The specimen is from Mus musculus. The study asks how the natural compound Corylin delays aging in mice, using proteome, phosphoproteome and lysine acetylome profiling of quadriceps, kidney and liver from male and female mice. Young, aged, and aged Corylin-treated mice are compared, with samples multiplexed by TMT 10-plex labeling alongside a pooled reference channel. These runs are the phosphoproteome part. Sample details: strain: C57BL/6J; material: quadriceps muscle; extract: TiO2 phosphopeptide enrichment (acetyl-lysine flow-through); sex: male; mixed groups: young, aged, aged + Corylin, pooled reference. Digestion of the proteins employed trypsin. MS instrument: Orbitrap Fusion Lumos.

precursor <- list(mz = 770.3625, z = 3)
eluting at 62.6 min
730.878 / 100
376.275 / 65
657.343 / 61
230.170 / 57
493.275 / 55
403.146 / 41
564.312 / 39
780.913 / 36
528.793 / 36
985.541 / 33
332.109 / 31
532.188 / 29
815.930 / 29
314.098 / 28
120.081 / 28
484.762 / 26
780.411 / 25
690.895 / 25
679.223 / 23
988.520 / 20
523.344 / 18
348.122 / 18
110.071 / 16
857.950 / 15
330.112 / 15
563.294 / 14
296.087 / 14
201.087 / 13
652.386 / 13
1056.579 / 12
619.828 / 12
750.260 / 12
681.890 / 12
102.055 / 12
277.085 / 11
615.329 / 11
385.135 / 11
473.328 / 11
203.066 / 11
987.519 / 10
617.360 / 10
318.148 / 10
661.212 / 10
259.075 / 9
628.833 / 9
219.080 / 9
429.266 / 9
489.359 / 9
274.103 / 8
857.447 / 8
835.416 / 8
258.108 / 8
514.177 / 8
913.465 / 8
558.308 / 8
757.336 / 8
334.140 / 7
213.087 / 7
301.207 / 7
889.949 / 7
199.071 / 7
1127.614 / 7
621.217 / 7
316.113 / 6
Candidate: (ac)-SSDAEM(ox)AVFGEAAPY(ph)LRK(tmt)
Certainty: 99%
Lower-ranked matches: none
Elemental formula: C95[13C]4H155N23[15N]O35PS
Precursor mass error: +0.3 ppm
Matched intensity: 78%
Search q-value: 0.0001
Fragment ions: a1 at 102.055, F immonium at 120.081, b2-H2O at 199.071, internal AE at 201.087, internal SD at 203.066, internal M(ox)A at 219.080, cleaved tag at 230.170, internal GEA at 258.108, internal EM(ox)-H2O at 259.075, internal SDA at 274.103, internal EM(ox) at 277.085, b3-H2O at 314.098, internal DAE at 316.113, internal M(ox)AV at 318.148, internal AEM(ox)-H2O at 330.112, b3 at 332.109, internal FGE at 334.140, internal AEM(ox) at 348.122, y1 at 376.275, b4-H2O at 385.135, b4 at 403.146, y5-NH3++ at 484.762, y5++ at 493.275, b5-H2O at 514.177, y6++ at 528.793, b5 at 532.188, y7++ at 564.312, y8-H2O++ at 619.828, y8++ at 628.833, y9++ at 657.343, b6-H2O at 661.212, b6 at 679.223, y10++ at 730.878, b7 at 750.260, y11++ at 780.411, y11++ iso1 at 780.913, y12++ at 815.930, y5 at 985.541, y6 at 1056.579, y7 at 1127.614